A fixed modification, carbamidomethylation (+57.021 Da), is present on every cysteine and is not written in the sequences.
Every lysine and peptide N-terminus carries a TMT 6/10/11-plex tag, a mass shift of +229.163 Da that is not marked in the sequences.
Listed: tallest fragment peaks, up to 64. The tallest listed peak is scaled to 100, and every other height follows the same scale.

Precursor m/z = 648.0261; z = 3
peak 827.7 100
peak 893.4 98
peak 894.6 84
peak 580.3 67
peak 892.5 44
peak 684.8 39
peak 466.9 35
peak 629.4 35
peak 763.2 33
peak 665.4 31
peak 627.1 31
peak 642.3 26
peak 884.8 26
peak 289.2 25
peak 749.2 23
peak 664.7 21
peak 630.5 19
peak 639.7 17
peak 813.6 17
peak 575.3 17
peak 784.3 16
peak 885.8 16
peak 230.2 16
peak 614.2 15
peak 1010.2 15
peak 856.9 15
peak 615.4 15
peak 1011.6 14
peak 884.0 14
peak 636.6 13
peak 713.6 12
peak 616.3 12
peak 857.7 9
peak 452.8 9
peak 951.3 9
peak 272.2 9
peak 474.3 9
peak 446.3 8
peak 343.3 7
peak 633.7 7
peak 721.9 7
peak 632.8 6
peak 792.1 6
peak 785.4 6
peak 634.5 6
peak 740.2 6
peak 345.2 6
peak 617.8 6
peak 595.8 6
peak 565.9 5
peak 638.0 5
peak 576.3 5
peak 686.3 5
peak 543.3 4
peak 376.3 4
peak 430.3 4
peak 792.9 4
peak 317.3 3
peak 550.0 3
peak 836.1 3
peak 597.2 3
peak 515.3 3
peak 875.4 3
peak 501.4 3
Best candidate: SEEKPEVAPVENR [99%]
Mass error: -0.4 ppm | Cleavages seen: 12 of 12 | Protein match: Caytaxin (ATCAY, Q86WG3) | Protein positions: 346-358 | Taxon: Homo sapiens | Stretches of unproven order: none
Marked peaks: y2 or a1 = 289.2; b1 = 317.3; y6++ = 343.3; b2 = 446.3; b4++ = 466.9; b5++ = 515.3; b3 = 575.3; b3 M+1 = 576.3; b6++ = 580.3; y5-NH3 = 597.2; y5 = 614.2; b7++ = 629.4; b8++ = 664.7; y10++ = 684.8; b9++ = 713.6; y11++ = 749.2; b10++ = 763.2; y7 = 784.3; y7 M+1 = 785.4; y12++ = 813.6; b11++ = 827.7; b12++ = 884.8; b5-H2O = 1011.6

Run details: The sample was prepared from Homo sapiens. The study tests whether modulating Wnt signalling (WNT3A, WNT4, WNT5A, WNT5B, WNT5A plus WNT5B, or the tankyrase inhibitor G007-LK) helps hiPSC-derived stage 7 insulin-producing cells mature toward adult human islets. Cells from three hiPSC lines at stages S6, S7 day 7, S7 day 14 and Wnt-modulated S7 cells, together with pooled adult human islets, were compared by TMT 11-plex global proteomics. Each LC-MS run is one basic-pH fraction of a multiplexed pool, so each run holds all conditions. Recorded for this sample: run type: fraction series; material: hiPSC-derived pancreatic endocrine cells and adult pancreatic islets (mixed in TMT pool); extract: basic pH reversed-phase peptide fraction. The peptides come from proteins digested with trypsin. The peptide ions were fragmented by CID; the mass spectrometer was Orbitrap Fusion. Fragment masses are of low resolution, good to about 0.5 m/z.